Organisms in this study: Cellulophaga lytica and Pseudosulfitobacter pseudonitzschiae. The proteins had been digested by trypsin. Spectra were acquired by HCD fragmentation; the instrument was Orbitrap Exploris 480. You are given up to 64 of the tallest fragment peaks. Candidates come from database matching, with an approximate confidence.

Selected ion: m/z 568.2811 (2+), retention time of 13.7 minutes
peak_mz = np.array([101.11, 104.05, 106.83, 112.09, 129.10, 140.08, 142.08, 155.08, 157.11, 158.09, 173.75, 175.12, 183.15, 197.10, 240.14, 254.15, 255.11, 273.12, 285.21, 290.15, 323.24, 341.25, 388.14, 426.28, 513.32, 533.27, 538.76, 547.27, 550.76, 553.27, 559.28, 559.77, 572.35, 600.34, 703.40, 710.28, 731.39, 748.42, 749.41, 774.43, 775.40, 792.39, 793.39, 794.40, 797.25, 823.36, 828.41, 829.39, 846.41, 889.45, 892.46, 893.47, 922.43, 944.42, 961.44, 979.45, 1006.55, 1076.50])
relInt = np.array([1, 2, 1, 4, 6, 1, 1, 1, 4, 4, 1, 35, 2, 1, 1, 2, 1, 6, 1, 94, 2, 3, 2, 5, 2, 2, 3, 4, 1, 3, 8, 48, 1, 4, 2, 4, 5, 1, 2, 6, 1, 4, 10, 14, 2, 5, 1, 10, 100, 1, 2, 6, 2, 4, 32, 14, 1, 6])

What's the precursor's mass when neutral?
1134.548 Da, which is the difference m/z − 1.00728 multiplied by 2.

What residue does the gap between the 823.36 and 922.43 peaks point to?
Gap 99.07: valine (V), residue mass 99.07.

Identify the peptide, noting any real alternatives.
RGVISSMDDR
How sure: firm, 99%

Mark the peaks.
- 104.05: immonium M
- 112.09: immonium R-NH3
- 157.11: y(1)-H2O
- 158.09: y(1)-NH3
- 175.12: y(1)
- 197.10: b(2)-NH3
- 273.12: y(2)-NH3
- 285.21: a(3)
- 290.15: y(2)
- 388.14: y(3)-NH3
- 426.28: b(4)
- 513.32: b(5)
- 559.28: p-H2O^2+
- 559.77: p-NH3^2+
- 572.35: a(6)
- 600.34: b(6)
- 710.28: y(6)
- 731.39: b(7)
- 823.36: y(7)
- 828.41: b(8)-H2O
- 829.39: b(8)-NH3
- 846.41: b(8)
- 922.43: y(8)
- 944.42: b(9)-NH3
- 961.44: b(9)
- 979.45: y(9)

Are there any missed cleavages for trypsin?
1: after R1.